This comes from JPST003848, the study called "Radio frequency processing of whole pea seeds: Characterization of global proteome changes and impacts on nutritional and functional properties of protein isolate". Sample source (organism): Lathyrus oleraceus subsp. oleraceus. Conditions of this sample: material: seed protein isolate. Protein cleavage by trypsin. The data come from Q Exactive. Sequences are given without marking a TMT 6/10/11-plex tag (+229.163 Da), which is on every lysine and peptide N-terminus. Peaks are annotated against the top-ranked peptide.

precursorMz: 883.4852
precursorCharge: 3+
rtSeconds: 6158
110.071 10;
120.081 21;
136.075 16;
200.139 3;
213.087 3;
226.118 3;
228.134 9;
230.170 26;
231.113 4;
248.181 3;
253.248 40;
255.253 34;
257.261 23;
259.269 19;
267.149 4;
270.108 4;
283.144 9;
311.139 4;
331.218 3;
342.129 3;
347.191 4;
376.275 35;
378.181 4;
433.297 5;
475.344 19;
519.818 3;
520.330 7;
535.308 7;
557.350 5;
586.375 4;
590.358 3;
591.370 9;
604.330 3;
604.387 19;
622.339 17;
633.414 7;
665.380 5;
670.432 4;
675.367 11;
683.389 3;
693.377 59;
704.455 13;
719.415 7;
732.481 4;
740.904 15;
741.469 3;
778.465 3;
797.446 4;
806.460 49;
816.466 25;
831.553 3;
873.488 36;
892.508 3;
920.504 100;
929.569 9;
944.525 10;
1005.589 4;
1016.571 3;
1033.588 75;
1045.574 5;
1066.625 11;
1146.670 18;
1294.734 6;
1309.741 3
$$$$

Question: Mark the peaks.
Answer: y(1) +K 376.275, y(2) +V 475.344, y(3) +E 604.387, y(4) +D 719.415, y(5) +P 816.466, y(6) +G 873.488, y(7) +A 944.525, y(8) +T 1045.574, b(1) +T 331.218, b(3) +GF 535.308, b(4) +S 622.339, b(5) +A 693.377, b(6) +I 806.460, b(7) +N 920.504, b(8) +L 1033.588, b(9) +I 1146.670, b(10) +Y 1309.741, y(3)-H2O 586.375, b(4)-H2O 604.330, b(5)-H2O 675.367, a(5) 665.380, a(6) 778.465, a(7) 892.508, a(8) 1005.589, internal-IN-CO 200.139, internal-PD 213.087, internal-AGP 226.118, internal-IN 228.134, internal-GPD 270.108, internal-YF-CO 283.144, internal-YF 311.139, internal-PDE 342.129, Imm-F 120.081, Imm-Y 136.075, cleaved tag 230.170

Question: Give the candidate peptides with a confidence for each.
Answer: TGFSAINLIYFFTAGPDEVK
Match confidence: near certain, 99%
Not ruled out: none close

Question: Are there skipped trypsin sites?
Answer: None were missed.